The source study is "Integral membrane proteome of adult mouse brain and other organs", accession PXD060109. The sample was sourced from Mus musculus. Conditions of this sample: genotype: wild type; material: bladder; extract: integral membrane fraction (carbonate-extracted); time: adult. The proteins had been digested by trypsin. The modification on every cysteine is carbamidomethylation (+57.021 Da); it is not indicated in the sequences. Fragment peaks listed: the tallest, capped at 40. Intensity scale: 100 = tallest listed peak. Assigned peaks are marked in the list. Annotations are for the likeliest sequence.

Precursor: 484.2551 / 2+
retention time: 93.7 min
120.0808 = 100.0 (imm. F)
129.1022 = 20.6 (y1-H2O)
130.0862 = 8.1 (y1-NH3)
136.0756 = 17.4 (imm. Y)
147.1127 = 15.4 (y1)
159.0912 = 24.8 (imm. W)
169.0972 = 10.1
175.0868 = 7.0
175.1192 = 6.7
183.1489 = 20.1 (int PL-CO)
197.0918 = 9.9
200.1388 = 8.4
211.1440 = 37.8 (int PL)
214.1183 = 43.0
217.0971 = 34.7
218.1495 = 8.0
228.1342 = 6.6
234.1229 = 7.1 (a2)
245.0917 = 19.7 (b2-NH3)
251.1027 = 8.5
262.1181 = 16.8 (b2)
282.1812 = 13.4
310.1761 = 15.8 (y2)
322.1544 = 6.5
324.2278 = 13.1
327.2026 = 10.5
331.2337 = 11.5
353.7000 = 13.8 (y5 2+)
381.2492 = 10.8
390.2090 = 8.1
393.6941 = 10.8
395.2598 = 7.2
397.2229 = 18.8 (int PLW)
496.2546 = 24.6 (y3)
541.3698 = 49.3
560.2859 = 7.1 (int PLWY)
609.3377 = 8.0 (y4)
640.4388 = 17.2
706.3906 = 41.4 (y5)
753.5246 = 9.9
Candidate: FNPLWYK
Estimated confidence: very high, 99%
Other candidates: n/a
Modified residues: none; Elemental formula: C50H66N10O10; Precursor error: -0.7 ppm; Cleavages seen: 5 of 6; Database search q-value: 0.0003; Source protein: Ectonucleotide pyrophosphatase/phosphodiesterase family member 1 (Enpp1, P06802); Taxon: Mus musculus; Neutral mass: 966.496 Da; Residues whose order the peaks leave open: F1-N2